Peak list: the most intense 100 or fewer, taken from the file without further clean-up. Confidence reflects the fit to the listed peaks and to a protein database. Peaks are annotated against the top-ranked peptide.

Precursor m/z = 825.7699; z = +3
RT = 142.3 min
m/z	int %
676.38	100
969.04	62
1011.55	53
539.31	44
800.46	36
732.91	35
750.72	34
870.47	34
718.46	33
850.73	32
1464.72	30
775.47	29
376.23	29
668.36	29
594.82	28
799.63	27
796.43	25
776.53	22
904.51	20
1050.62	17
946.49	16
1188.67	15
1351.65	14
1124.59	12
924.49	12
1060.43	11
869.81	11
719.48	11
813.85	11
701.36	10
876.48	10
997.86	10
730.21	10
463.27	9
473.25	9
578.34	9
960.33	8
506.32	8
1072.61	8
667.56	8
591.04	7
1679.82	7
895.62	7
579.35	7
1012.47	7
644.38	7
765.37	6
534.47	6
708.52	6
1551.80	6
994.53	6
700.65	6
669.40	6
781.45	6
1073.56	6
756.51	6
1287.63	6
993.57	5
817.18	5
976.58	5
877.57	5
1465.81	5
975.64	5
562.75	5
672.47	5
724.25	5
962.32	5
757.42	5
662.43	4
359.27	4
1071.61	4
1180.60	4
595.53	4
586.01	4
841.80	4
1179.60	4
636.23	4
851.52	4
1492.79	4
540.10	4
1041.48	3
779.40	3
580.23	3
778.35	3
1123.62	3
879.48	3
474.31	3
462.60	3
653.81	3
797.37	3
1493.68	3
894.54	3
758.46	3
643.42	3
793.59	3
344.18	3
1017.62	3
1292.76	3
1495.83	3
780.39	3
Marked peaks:
mz,ion
376.23,y1
539.31,y2
668.36,y3
796.43,y4
924.49,y5
1011.55,y6
506.32,y6²⁺
1124.59,y7
562.75,y7²⁺
1287.63,y8
644.38,y8²⁺
708.52,y9²⁺
765.37,y10²⁺
946.49,b7
1060.43,b8
1188.67,b9
594.82,b9²⁺
1351.65,b10
676.38,b10²⁺
1464.72,b11
732.91,b11²⁺
1551.80,b12
1679.82,b13
904.51,b14²⁺
969.04,b15²⁺
1050.62,b16²⁺
359.27,y1-NH3
779.40,y4-NH3
993.57,y6-H2O
994.53,y6-NH3
781.45,b6-H2O
797.37,y4 iso1
1012.47,y6 iso1
1465.81,b11 iso1
Candidate peptides: {"(tmt)-AVNDGLFNQYISQQEYK(tmt)": 0.99}
Chemical formula: C106[13C]8H173N25[15N]2O34
Matched intensity: 54%
Backbone bonds with an ion: 10 of 16
Protein's organism: Homo sapiens
Measured neutral mass: 2474.288 Da
Order not fixed by the main ion series: A1-F7

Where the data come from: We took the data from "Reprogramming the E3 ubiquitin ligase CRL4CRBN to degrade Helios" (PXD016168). Sample species: Homo sapiens. Sample details: run type: fraction series; strain: Jurkat; material: cells; health: T-cell acute lymphoblastic leukemia cell line; time: 4 hours; tmt channels: vehicle (DMSO) x3, ALV1 1 µM, ALV2 1 µM; fraction: 3. The digest was prepared with trypsin. The mass spectrometer used was Orbitrap Fusion Lumos, with CID as the fragmentation method. Fragment m/z values are accurate only to about 0.5.